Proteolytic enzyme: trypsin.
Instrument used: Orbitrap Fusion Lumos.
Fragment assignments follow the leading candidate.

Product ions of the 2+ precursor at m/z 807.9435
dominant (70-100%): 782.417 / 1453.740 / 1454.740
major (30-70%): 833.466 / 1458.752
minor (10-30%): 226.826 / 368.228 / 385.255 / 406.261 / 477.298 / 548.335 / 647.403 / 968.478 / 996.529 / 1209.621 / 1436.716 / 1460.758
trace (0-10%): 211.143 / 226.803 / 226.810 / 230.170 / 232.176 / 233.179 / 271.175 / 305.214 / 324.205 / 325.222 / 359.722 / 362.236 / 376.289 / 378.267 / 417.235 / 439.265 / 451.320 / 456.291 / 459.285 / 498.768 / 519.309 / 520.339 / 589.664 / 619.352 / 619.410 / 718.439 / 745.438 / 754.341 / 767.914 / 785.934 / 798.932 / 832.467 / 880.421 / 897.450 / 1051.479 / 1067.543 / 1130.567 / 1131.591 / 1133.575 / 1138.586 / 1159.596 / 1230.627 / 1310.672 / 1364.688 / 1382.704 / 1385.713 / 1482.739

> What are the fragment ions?
y3 385.255
y4 456.291
y5 619.352
y6 782.417
y7 897.450
y8 968.478
y9 1067.543
y10 1138.586
y11 1209.621
b1 406.261
b2 477.298
b3 548.335
b4 647.403
b5 718.439
b6 833.466
b7 996.529
b8 1159.596
b9 1230.627
y2-NH3 271.175
y3-NH3 368.228
y4-NH3 439.265
y7-NH3 880.421
b2-H2O 459.285
a1 378.267
a3 520.339
a4 619.410
a8 1131.591
precursor-H2O²⁺ 798.932
internal PI 211.143
intact tag 305.214

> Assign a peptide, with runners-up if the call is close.
1) (tmtpro)-TAAVADYYAPIR, probability 0.99

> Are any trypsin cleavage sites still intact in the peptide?
None.

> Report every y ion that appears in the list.
y3, y4, y5, y6, y7, y8, y9, y10 and y11.

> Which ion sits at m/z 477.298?
At m/z 477.298: b2, corresponding to the first 2 residues (TA), charge 1+.

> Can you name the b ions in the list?
b1, b2, b3, b4, b5, b6, b7, b8 and b9.